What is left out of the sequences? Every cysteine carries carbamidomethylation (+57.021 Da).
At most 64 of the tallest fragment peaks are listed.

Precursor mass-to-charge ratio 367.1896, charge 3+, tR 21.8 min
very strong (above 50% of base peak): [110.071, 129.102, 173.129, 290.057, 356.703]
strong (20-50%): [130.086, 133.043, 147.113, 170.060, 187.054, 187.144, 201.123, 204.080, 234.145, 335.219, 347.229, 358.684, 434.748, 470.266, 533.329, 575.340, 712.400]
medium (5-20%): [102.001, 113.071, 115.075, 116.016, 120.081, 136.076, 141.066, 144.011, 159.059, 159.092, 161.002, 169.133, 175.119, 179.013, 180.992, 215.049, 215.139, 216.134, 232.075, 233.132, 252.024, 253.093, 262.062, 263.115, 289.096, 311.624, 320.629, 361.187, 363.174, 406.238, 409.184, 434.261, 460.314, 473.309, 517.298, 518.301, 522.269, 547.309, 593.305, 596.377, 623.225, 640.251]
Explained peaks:
147.113	y(1)
234.145	y(2)
347.229	y(3)
460.314	y(4)
575.340	y(5)
712.400	y(6)
356.703	y(6) 2+
406.238	y(7) 2+
434.748	y(8) 2+
470.266	y(9) 2+
232.075	b(2)
289.096	b(3)
263.115	b(5) 2+
640.251	b(6)
320.629	b(6) 2+
129.102	y(1)-H2O
130.086	y(1)-NH3
216.134	y(2)-H2O
311.624	b(6)-H2O 2+
133.043	a(1)
204.080	a(2)
361.187	precursor-H2O 3+
409.184	int GVHD
110.071	immonium H
Best match: CAGVHDILSK
Conf.: almost certain, 99%
Modified residues: only the fixed ones; Chemical formula: C46H78N14O15S; Share of listed intensity explained: 46%; Bond coverage: 9 of 9; Species: Streptomyces albidoflavus; Measured neutral mass: 1098.547 Da; Specificity: one end was not made by the enzyme

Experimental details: Enzyme used for proteolysis: trypsin. Data were collected with HCD fragmentation on Orbitrap Exploris 480.